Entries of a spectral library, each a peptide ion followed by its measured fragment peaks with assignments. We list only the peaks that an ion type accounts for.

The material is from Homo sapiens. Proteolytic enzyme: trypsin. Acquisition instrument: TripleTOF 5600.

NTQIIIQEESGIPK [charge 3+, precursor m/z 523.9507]
887.43 267 y8
759.40 417 y7
683.40 225 b6
666.38 241 b6-NH3
630.35 344 y6
570.33 463 b5
553.30 284 b5-NH3
457.24 865 b4
440.21 226 b4-NH3
380.20 227 y7^2
344.16 421 b3
244.17 1000 y2
216.10 221 b2
86.10 886 imm(L/I)
Conf.: 0.99

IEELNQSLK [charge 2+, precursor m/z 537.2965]
960.49 307 y8
942.50 211 y8-H2O
831.46 1000 y7
814.39 79 b7
813.43 184 y7-H2O
702.42 274 y6
589.34 459 y5
475.28 136 y4
458.26 75 y4-NH3
372.18 156 b3
356.19 90 internal LNQ
354.17 95 b3-H2O
347.23 197 y3
260.20 111 y2
243.13 517 b2
215.14 483 a2
86.10 552 imm(L/I)
Conf.: 0.99